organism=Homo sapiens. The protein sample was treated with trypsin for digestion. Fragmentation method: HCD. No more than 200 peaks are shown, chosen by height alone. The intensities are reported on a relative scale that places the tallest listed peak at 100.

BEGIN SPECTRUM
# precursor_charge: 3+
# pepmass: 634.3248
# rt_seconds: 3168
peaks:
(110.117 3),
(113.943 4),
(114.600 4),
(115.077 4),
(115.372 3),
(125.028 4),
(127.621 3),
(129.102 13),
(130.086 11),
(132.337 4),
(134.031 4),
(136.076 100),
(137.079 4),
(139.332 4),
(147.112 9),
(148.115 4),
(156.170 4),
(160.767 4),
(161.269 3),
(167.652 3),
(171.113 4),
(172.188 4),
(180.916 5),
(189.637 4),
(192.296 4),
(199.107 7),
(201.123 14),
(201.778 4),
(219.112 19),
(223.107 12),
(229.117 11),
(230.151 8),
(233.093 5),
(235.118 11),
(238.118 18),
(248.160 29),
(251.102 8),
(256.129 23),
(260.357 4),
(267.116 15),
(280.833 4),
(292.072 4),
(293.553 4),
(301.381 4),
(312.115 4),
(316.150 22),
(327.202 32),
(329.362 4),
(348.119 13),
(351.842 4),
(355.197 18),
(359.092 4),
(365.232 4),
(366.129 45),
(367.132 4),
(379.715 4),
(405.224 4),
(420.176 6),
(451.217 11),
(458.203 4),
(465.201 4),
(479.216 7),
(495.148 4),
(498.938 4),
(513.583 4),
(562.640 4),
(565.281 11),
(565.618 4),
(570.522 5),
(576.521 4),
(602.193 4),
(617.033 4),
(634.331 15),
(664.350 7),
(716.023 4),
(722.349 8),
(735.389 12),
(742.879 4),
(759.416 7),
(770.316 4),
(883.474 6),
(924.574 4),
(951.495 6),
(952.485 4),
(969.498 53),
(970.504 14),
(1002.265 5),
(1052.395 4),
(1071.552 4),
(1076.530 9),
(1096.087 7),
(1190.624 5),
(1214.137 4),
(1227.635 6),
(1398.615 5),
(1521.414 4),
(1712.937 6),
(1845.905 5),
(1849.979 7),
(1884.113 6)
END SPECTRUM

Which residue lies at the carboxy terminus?
Lysine, K.

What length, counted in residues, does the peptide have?
18 amino acid residues.

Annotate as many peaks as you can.
y1 at 147.112; y2 at 248.160; y5 at 565.281; y6 at 664.350; y7 at 735.389; y9 at 969.498; b2 at 251.102; b3 at 366.129; b4 at 479.216; y1-H2O at 129.102; y1-NH3 at 130.086; y2-H2O at 230.151; y9-H2O at 951.495; y15-H2O^2 at 759.416; b2-H2O at 233.093; b3-H2O at 348.119; a2 at 223.107; a4 at 451.217; internal AV at 171.113; internal PT at 199.107; internal VT at 201.123; internal DL at 229.117; internal PH at 235.118; internal PTG-H2O at 238.118; internal PTG at 256.129; internal SDL at 316.150; internal VPTG at 355.197; internal VPHA at 405.224; imm. Y at 136.076; imm. Y iso1 at 137.079; b3 iso1 at 367.132; y9 iso1 at 970.504

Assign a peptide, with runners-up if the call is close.
YSDLVPTGVPHAVTTDTK
Estimated confidence: 0.99

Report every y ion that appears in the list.
y1, y2, y5, y6, y7 and y9.

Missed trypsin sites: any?
There are none.